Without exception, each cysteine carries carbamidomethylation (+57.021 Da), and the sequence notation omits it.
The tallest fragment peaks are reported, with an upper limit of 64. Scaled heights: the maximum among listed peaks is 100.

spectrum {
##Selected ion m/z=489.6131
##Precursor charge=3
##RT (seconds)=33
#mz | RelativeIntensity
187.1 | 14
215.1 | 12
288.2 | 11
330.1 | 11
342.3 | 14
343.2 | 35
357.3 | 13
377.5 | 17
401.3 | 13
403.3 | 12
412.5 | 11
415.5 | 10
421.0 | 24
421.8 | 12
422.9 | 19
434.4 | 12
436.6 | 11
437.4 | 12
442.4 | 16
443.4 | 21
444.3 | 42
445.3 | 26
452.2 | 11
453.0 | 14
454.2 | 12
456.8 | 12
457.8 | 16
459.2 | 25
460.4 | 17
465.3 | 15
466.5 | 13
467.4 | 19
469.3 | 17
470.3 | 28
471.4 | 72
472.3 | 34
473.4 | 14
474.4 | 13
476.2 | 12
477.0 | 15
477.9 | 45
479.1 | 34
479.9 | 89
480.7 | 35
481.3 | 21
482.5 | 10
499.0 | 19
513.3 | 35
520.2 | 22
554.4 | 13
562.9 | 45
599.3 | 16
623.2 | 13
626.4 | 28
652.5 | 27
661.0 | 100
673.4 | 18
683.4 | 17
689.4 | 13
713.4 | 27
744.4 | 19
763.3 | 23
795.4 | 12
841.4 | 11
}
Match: KGDVIIGANQQPVK
Match confidence: 99%
Not ruled out: none in contention
Modified residues: none
Bond coverage: 8 of 13
Order taken from the database: K1-I5, P12-V13
Peaks accounted for: 342.3: b7(2+), 343.2: y3, 471.4: y4, 477.9: y9(2+), 499.0: b10(2+), 513.3: b5, 562.9: b11(2+), 599.3: y5, 626.4: b6, 661.0: b13(2+), 683.4: b7, 713.4: y6, 841.4: y8

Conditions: The digest was prepared with trypsin. The experiment used LTQ Orbitrap Velos as its mass spectrometer. MS2 resolution: low (0.5 m/z tolerance).